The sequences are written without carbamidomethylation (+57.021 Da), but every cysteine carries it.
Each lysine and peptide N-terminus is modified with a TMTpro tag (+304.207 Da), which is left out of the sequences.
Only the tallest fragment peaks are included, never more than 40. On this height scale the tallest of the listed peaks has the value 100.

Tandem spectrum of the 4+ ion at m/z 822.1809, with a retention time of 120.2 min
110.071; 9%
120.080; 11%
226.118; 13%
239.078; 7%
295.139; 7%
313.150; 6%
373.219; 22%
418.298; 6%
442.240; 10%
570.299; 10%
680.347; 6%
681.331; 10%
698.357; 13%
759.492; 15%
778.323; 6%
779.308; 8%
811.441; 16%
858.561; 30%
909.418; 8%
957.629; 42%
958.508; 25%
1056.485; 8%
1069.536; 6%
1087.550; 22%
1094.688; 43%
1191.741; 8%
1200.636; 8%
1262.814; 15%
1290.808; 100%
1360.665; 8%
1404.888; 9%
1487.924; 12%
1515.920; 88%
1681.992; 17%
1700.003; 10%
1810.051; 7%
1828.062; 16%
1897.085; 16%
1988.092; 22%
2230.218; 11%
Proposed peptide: LLDLVVHPVPQPSQCLEFIQQS(+79.97)PTR
Confidence: 99%
Modified residues: phosphorylation on S22; Formula: C138[13C]7H235N36[15N]2O44PS; Calculated mass: 3284.6953 Da; Precursor error: -0.3 ppm; Explained intensity: 92%; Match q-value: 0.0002; Protein match: Protein ELYS (Ahctf1, Q8CJF7); Position in protein: 1117-1141; Species: Mus musculus; Measured neutral mass: 3284.694 Da; Stretches of unproven order: L2-L4, P10-Q11, P12-S13, L16-E17, I19-S22, P23-R25
Identified fragments: 373.22 y3+, 909.42 y7+, 1056.49 y8+, 418.30 b1+, 759.49 b4+, 858.56 b5+, 957.63 b6+, 1094.69 b7+, 1191.74 b8+, 1290.81 b9+, 1515.92 b11+, 1700.00 b13+, 1828.06 b14+, 1988.09 b15+, 2230.22 b17+, 442.24 y4-H3PO4+, 570.30 y5-H3PO4+, 698.36 y6-H3PO4+, 778.32 y6-H2O+, 779.31 y6-NH3+, 811.44 y7-H3PO4+, 958.51 y8-H3PO4+, 1087.55 y9-H3PO4+, 1200.64 y10-H3PO4+, 1360.67 y11-H3PO4+, 1681.99 b13-H2O+, 1810.05 b14-H2O+, 1262.81 a9+, 1487.92 a11+, 226.12 internal PQ, 295.14 internal QPS-H2O, 313.15 internal QPS, 110.07 immonium H, 120.08 immonium F

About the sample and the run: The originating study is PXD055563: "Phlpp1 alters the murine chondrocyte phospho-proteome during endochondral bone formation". Organism: Mus musculus. Recorded for this sample: material: chondrocytes; extract: phosphopeptide enriched (Fe-NTA); fraction: 01. The proteins were cleaved with trypsin. MS/MS acquired on Orbitrap Fusion Lumos.